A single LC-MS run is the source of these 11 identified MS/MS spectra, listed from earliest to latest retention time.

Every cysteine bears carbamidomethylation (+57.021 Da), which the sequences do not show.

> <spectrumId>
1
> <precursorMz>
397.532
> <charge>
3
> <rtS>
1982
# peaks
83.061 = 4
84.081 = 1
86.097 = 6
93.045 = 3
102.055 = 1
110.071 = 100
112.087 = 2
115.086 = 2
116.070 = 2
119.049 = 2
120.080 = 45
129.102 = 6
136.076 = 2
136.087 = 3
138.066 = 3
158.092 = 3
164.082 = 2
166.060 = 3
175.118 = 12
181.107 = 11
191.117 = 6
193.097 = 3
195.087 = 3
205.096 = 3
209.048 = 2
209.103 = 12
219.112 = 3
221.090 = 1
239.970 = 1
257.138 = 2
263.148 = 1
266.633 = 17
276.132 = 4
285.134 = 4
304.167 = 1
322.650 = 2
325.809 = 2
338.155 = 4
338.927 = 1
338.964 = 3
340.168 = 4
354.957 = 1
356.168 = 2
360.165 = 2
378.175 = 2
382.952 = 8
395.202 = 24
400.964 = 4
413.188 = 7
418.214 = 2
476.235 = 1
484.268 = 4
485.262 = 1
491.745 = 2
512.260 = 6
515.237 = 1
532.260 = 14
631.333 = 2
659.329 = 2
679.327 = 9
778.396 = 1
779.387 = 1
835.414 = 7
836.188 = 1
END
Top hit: HAFGVFHGYR
Confidence: high
Backbone bonds with an ion: 7 of 9
What each peak is: immonium H (110.071), immonium F (120.080), y3 (395.202), y4²⁺ (266.633), y4 (532.260), b2 (209.103), y1 (175.118), a2 (181.107), y5 (679.327), y7 (835.414), b4 (413.188), b5 (512.260), internal AF-CO (191.117), internal FH (285.134), internal AFG (276.132), b3-H2O (338.155), y5²⁺ (340.168), a5 (484.268), internal GY-CO (193.097), internal HG (195.087), y1-NH3 (158.092), internal FG (205.096), internal AF (219.112), immonium R-NH3 (112.087), y7²⁺ (418.214), y3-NH3 (378.175), immonium Y (136.076), y8²⁺ (491.745), a6 (631.333), b6 (659.329), b3 (356.168), internal FH-CO (257.138), internal GY (221.090), internal FGV (304.167), y4-NH3 (515.237), y6 (778.396)

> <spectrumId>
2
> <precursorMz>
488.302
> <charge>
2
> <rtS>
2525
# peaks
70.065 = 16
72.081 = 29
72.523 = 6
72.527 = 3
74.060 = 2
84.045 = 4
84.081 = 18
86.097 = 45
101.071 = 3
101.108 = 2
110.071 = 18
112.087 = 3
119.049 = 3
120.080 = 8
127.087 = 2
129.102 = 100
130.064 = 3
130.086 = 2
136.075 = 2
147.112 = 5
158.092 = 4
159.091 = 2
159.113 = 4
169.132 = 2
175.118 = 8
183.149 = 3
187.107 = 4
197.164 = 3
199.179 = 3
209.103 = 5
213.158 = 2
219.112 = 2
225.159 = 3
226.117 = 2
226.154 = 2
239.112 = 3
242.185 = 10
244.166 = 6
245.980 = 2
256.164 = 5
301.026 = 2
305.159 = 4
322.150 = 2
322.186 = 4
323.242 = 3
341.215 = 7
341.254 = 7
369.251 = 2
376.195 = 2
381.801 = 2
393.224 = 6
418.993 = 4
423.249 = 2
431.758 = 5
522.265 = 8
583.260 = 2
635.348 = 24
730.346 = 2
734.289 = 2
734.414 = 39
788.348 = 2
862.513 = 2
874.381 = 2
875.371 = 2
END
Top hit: LKVLEAFR
Confidence: high
Backbone bonds with an ion: 7 of 7
What each peak is: immonium L/I (86.097), y6 (734.414), immonium V (72.081), y5 (635.348), immonium K-NH3 (84.081), b2 (242.185), y1 (175.118), immonium F (120.080), y4 (522.265), b3 (341.254), y3 (393.224), y7²⁺ (431.758), y2-NH3 (305.159), y2 (322.186), y1-NH3 (158.092), immonium E-H2O (84.045), b2-NH3 (225.159), b3-H2O (323.242), immonium R-NH3 (112.087), y3-NH3 (376.195), y7-NH3²⁺ (423.249), internal AF (219.112), internal VL (213.158), immonium K (101.108), y7 (862.513)

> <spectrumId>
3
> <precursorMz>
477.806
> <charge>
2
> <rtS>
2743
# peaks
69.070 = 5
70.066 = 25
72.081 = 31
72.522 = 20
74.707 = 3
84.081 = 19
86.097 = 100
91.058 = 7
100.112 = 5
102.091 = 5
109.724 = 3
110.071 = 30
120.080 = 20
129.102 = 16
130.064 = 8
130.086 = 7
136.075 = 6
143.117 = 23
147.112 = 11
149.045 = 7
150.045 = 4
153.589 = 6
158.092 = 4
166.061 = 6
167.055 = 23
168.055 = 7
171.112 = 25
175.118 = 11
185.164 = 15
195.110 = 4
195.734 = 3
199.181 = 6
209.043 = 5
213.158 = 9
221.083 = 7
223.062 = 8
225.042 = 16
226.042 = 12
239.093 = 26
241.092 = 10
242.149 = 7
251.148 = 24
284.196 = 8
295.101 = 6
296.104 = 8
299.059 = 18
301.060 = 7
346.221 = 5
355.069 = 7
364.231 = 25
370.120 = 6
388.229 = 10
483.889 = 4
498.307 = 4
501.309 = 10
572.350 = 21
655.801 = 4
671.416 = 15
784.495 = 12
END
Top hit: AVIVAIGVGR
Confidence: high
Backbone bonds with an ion: 6 of 9
What each peak is: immonium L/I (86.097), immonium V (72.081), b2 (171.112), a2 (143.117), y6 (572.350), y7 (671.416), y8 (784.495), y1 (175.118), y5 (501.309), y4 (388.229), b3 (284.196), internal AIG (242.149), y1-NH3 (158.092)

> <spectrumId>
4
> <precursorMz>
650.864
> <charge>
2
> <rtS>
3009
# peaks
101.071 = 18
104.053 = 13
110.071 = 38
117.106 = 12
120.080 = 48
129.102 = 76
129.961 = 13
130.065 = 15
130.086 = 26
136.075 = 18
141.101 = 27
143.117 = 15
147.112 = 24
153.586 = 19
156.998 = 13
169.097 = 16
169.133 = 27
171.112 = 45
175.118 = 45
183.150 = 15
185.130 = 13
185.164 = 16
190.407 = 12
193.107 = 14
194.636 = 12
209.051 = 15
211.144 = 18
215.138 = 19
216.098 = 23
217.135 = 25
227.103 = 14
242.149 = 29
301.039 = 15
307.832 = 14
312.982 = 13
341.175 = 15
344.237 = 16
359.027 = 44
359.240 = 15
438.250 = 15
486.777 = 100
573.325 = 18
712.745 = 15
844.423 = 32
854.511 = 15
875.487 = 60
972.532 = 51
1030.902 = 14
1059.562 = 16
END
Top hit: LGASPPATVGFGVK
Confidence: fairly high
Backbone bonds with an ion: 5 of 13
What each peak is: y10²⁺ (486.777), y1-H2O (129.102), y9 (875.487), y10 (972.532), immonium F (120.080), b2 (171.112), b3 (242.149), y1-NH3 (130.086), y1 (147.112), internal GAS (216.098), y11 (1059.562), a2 (143.117), y9²⁺ (438.250)

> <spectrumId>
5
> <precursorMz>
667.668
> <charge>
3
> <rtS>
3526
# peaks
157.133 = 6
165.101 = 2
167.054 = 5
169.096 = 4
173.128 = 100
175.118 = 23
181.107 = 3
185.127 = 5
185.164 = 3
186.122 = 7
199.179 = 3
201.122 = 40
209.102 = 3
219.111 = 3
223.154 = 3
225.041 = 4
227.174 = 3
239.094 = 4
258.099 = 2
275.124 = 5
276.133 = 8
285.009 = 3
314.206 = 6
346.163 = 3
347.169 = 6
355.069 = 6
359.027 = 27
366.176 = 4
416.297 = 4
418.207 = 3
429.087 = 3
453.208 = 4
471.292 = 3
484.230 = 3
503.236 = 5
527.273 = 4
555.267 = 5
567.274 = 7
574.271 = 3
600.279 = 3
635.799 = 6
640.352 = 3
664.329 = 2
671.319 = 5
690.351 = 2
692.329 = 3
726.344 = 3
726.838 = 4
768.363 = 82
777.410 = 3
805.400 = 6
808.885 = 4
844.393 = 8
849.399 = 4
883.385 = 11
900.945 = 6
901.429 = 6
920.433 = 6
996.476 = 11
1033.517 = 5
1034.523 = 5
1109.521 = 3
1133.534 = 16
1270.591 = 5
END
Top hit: TVIAFQAHHIDPAFYDR
Confidence: high
Backbone bonds with an ion: 12 of 16
What each peak is: a2 (173.128), y6 (768.363), b2 (201.122), y1 (175.118), y9 (1133.534), y8 (996.476), y7 (883.385), y14²⁺ (844.393), internal FQ (276.133), y9²⁺ (567.274), y15²⁺ (900.945), internal AFQ (347.169), b3 (314.206), y10²⁺ (635.799), internal IA-CO (157.133), y10 (1270.591), internal IA (185.127), y5 (671.319), internal HH (275.124), internal HHID (503.236), y12-NH3²⁺ (726.838), internal PA (169.096), y13²⁺ (808.885), internal HID (366.176), y3 (453.208), y12-H2O²⁺ (726.344), y4 (600.279), internal FQAH (484.230), internal AFQA (418.207), internal AF (219.111), internal AHH (346.163), internal AH (209.102), internal AH-CO (181.107)

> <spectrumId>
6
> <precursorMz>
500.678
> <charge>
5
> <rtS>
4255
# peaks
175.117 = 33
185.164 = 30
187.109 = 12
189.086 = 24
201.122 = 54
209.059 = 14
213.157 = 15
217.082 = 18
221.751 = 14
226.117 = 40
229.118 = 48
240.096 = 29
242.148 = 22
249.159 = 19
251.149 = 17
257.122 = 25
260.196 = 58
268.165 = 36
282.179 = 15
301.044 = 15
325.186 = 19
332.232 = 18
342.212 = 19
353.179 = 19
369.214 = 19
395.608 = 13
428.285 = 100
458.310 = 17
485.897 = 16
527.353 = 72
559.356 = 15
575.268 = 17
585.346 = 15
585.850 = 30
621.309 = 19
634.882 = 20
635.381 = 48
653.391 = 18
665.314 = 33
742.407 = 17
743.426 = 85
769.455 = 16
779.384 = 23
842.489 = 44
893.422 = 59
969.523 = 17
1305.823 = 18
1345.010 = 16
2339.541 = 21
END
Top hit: VEWGHAVNPQLVADALKKDPAIK
Confidence: fairly high
Backbone bonds with an ion: 7 of 22
What each peak is: y4 (428.285), b8 (893.422), y2 (260.196), a2 (201.122), b2 (229.118), b7 (779.384), y12²⁺ (634.882), y6-H2O (653.391), internal PAI (282.179), y11²⁺ (585.346)

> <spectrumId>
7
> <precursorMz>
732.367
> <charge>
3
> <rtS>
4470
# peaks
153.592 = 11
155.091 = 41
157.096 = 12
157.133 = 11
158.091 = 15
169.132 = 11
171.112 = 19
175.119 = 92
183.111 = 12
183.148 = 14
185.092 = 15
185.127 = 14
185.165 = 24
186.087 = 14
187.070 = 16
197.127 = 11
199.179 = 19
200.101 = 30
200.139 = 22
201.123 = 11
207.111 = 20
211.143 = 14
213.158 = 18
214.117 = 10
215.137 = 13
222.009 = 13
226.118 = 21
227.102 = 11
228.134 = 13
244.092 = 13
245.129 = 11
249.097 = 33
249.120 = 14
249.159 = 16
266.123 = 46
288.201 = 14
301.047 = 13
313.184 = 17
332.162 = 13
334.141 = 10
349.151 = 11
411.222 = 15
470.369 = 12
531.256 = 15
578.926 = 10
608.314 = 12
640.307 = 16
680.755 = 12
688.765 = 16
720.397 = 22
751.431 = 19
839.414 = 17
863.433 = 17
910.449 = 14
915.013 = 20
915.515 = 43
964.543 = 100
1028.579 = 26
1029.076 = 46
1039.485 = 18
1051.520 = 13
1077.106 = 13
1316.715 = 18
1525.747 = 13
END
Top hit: AQLM[Oxidation]AVLDQAVEAGAAAQHER
Confidence: fairly high
Backbone bonds with an ion: 8 of 20
What each peak is: y1 (175.119), b2 (200.101), y10 (1039.485), y8 (839.414), b3 (313.184), y5 (640.307), y1-NH3 (158.091), b5 (531.256), y9 (910.449)

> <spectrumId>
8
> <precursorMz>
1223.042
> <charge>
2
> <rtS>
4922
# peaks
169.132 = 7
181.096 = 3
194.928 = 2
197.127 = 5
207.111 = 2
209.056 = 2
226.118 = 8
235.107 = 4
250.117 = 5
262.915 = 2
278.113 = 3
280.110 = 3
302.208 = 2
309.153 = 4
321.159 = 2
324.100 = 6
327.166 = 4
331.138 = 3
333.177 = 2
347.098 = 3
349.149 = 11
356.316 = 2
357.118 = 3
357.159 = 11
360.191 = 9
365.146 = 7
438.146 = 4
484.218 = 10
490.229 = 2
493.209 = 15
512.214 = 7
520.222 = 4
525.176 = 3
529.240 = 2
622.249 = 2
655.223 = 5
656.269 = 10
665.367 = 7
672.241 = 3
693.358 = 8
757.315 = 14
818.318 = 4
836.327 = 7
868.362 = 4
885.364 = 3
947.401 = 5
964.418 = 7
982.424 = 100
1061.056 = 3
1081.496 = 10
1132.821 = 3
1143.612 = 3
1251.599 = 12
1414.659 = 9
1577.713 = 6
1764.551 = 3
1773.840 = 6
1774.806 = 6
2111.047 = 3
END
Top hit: FSNYCPVYYGLVPQTYCGEK
Confidence: high
Backbone bonds with an ion: 13 of 19
What each peak is: y8 (982.424), y4 (493.209), y6 (757.315), y11 (1251.599), b3 (349.149), internal CPV (357.159), a4 (484.218), y5 (656.269), y9 (1081.496), y12 (1414.659), internal PVY (360.191), internal PVYYGL (693.358), internal PQ (226.118), b4 (512.214), internal SNY (365.146), y8-H2O (964.418), internal PV-CO (169.132), y15 (1773.840), y13 (1577.713), internal YC (324.100), internal NY-CO (250.117), internal PV (197.127), internal YCPV (520.222), internal PQT-H2O (309.153), b7 (868.362), internal PQT (327.166), b2 (235.107), b5 (672.241), b3-H2O (331.138), internal CGE (347.098), internal NY (278.113), internal SNYC (525.176), a2 (207.111), y3 (333.177), internal PQTY (490.229)

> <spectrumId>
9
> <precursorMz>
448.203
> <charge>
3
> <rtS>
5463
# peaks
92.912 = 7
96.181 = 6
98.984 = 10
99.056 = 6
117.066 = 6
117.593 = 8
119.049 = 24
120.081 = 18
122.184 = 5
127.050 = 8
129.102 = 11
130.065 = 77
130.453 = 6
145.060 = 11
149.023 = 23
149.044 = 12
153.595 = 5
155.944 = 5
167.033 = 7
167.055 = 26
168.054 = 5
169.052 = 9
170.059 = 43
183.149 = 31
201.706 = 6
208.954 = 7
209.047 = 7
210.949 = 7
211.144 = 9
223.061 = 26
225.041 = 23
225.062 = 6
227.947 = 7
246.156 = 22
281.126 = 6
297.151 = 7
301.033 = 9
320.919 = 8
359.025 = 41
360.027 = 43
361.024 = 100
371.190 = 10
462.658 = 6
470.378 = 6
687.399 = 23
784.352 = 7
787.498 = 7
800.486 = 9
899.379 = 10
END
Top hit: GSWLDFEFDAR
Confidence: fairly high
Backbone bonds with an ion: 4 of 10
What each peak is: y2 (246.156), immonium F (120.081), b2 (145.060), y7 (899.379), b2-H2O (127.050), y6 (784.352), a2 (117.066)

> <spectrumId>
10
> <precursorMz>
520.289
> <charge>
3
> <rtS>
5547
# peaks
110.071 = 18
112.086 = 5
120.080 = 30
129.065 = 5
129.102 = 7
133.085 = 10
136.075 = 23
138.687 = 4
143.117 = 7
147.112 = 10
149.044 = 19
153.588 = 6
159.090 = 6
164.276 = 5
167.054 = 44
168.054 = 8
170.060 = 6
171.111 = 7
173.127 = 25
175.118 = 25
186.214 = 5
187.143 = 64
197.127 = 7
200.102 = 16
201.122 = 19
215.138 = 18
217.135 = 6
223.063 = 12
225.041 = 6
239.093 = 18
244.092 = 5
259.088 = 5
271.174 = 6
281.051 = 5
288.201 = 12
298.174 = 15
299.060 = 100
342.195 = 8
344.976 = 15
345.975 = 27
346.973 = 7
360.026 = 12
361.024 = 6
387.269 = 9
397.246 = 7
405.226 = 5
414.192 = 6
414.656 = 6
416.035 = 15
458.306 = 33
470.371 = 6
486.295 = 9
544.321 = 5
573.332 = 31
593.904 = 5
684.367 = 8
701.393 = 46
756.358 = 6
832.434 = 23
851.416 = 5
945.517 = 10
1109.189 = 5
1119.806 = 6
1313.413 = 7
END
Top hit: TLTVAQLMQDAVIR
Confidence: high
Backbone bonds with an ion: 10 of 13
What each peak is: a2 (187.143), y6 (701.393), y4 (458.306), y5 (573.332), y1 (175.118), y7 (832.434), b2 (215.138), b3-H2O (298.174), y2 (288.201), y8 (945.517), y3 (387.269), b5 (486.295), y6-NH3 (684.367), y6-H2O²⁺ (342.195), b4-H2O (397.246), b2-H2O (197.127), y2-NH3 (271.174), immonium R-NH3 (112.086)

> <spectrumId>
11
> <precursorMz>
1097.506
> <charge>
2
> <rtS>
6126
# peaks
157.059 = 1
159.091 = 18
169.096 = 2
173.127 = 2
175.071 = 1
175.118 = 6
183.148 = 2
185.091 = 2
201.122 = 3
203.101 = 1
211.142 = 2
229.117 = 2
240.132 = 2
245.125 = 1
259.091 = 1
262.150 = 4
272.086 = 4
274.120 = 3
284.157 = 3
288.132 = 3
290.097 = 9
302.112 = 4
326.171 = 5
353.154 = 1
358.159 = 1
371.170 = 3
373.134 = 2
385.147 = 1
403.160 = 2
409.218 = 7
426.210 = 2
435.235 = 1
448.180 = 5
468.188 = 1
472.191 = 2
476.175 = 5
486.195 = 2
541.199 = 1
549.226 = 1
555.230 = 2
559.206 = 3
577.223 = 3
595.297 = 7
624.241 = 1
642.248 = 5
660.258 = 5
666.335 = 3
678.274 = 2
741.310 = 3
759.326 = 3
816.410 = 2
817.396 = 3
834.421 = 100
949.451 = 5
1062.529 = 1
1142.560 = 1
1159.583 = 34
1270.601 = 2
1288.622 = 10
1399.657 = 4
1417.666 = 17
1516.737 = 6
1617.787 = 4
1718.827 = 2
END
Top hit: SSDWTTVEEPIDPAAWFSR
Confidence: high
Backbone bonds with an ion: 16 of 18
What each peak is: y7 (834.421), y10 (1159.583), immonium W (159.091), y12 (1417.666), y11 (1288.622), b3 (290.097), y4 (595.297), y3 (409.218), y13 (1516.737), y1 (175.118), a4 (448.180), b4 (476.175), internal PID (326.171), b6-H2O (660.258), y8 (949.451), internal DW (302.112), y14 (1617.787), b3-H2O (272.086), y12-H2O (1399.657), y2 (262.150), internal TV (201.122), b5-H2O (559.206), b7-H2O (759.326), y7-NH3 (817.396), y5 (666.335), b5 (577.223), internal DW-CO (274.120), internal WT (288.132), internal TT-H2O (185.091), internal PI-CO (183.148), y15 (1718.827), internal PAAW (426.210), internal TV-CO (173.127), internal PAA (240.132), internal VE (229.117), y7-H2O (816.410), b6 (678.274), internal PA (169.096), internal PI (211.142), internal DWT (403.160), internal TT (203.101), y10-NH3 (1142.560), internal EE (259.091), internal DWT-H2O (385.147), b2 (175.071), a5 (549.226), b2-H2O (157.059), internal VEE (358.159), y9 (1062.529), y2-NH3 (245.125)

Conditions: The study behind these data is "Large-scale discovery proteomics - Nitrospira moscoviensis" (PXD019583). The sample was sourced from Nitrospira moscoviensis. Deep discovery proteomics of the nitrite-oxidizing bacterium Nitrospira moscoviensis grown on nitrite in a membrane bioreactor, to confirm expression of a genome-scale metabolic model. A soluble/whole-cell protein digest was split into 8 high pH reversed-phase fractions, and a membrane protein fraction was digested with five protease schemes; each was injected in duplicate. The proteins were cleaved with trypsin. What were the spectra measured on? Q Exactive.